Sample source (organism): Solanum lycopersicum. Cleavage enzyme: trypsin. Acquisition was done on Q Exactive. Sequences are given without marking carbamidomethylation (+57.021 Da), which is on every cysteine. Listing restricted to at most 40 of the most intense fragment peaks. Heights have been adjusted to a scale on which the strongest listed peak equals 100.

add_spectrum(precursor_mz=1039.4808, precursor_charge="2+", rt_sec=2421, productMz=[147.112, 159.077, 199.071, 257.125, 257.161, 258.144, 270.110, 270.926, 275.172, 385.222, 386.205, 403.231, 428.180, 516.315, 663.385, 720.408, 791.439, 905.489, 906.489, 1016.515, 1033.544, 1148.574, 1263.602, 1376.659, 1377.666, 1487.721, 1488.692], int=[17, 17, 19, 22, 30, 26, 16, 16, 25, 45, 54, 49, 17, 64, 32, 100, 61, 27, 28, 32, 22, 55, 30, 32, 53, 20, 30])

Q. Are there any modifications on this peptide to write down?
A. No modifications to list.

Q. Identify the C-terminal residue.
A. K = lysine.

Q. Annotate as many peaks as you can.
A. 147.112: y1 +K, 275.172: y2 +Q, 403.231: y3 +Q, 516.315: y4 +L, 663.385: y5 +F, 720.408: y6 +G, 791.439: y7 +A, 905.489: y8 +N, 1033.544: y9 +Q, 1148.574: y10 +D, 1376.659: y12 +NN, 159.077: b2 +AS, 257.161: y2-18, 258.144: y2-17, 385.222: y3-18, 386.205: y3-17, 1016.515: y9-17, 270.110: b3-18, 428.180: b5-18, 257.125: int(QQ), 906.489: y8 M+1, 1377.666: y12 M+1

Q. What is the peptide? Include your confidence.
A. ASESAQQNNDQNAGFLQQK
ID confidence: 0.99

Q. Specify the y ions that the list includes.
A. y1, y2, y3, y4, y5, y6, y7, y8, y9, y10 and y12.

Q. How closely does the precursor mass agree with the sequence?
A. The calculated m/z is 1039.4803, so the error is +0.5 ppm.

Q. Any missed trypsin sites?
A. None were missed.